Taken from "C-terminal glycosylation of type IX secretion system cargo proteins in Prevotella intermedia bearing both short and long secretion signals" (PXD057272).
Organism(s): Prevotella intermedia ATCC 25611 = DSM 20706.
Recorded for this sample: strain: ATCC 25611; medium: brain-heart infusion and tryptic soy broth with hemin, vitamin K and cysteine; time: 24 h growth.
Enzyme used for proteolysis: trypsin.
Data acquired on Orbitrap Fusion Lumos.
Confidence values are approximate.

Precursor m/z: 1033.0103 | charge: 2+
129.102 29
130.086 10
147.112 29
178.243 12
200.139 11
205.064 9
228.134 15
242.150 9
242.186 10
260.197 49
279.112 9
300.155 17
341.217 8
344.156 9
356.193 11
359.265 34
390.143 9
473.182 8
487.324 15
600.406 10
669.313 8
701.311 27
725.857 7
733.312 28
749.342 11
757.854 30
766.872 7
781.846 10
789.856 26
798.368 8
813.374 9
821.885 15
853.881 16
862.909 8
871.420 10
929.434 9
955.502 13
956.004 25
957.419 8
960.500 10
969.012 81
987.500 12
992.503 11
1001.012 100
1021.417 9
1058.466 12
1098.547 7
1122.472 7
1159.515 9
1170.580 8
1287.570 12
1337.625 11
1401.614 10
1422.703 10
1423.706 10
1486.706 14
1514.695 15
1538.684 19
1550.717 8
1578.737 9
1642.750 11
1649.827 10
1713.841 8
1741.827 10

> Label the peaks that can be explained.
1001.01 = precursor-CH4SO^2; 260.20 = y(2); 359.27 = y(3); 129.10 = y(1)-H2O; 147.11 = y(1); 733.31 = b(14)^2; 789.86 = b(15)^2; 853.88 = b(16)^2; 1514.70 = b(15)-CH4SO; 487.32 = y(4); 1058.47 = b(11)-CH4SO; 1287.57 = b(13)-CH4SO; 1642.75 = b(16)-CH4SO; 356.19 = int QNL; 130.09 = y(1)-NH3; 1401.61 = b(14)-CH4SO; 1741.83 = b(17)-CH4SO; 600.41 = y(5); 242.19 = y(2)-H2O; 1159.52 = b(12)-CH4SO; 1021.42 = b(10); 390.14 = b(4); 344.16 = int TQN; 205.06 = b(2); 341.22 = int LQV; 957.42 = b(10)-CH4SO; 473.18 = b(5)-CH4SO; 1122.47 = b(11)

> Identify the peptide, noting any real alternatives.
M[Oxidation]GGQM[Oxidation]GGDRVTTQNLQVLK - very strong

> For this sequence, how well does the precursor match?
Error -1.5 ppm vs. calculated m/z 1033.0119.

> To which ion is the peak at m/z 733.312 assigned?
Peak at m/z 733.312, assigned b(14)^2: the first 14 residues (MGGQMGGDRVTTQN), charge 2+.

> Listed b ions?
b2, b4, b10, b11, b14, b15 and b16.

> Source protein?
Large ribosomal subunit protein uL3 (rplC, A0A0S3UJT6), residues 160 to 178.